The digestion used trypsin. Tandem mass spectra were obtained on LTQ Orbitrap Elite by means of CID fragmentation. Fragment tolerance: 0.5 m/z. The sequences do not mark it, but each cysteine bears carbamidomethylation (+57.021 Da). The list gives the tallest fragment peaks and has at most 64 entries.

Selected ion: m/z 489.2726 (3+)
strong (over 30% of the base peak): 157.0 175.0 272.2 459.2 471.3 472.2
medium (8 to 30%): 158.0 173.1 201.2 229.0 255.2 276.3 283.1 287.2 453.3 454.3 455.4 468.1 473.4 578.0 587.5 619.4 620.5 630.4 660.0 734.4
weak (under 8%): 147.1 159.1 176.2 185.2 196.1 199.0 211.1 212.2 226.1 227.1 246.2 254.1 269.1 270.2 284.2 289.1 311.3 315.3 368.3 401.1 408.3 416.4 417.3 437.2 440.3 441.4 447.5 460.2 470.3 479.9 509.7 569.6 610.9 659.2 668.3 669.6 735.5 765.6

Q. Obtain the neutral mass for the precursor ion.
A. Taking the proton mass 1.00728 off the m/z and then multiplying by 3 gives 1464.796 Da.

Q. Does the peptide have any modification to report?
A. Yes, record oxidation on M4.

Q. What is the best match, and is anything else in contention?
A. RAPM[Oxidation]FIFKPQSK - high

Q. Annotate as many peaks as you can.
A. 147.1 y1, 459.2 y4, 587.5 y5, 734.4 y6, 472.2 b4, 619.4 b5, 440.3 b7²⁺, 454.3 b4-H2O, 460.2 y4 M+1, 473.4 b4 M+1, 735.5 y6 M+1

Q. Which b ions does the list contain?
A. b4, b5 and b7.

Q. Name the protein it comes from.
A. Myotilin (Myot, Q9JIF9), residues 345 to 356.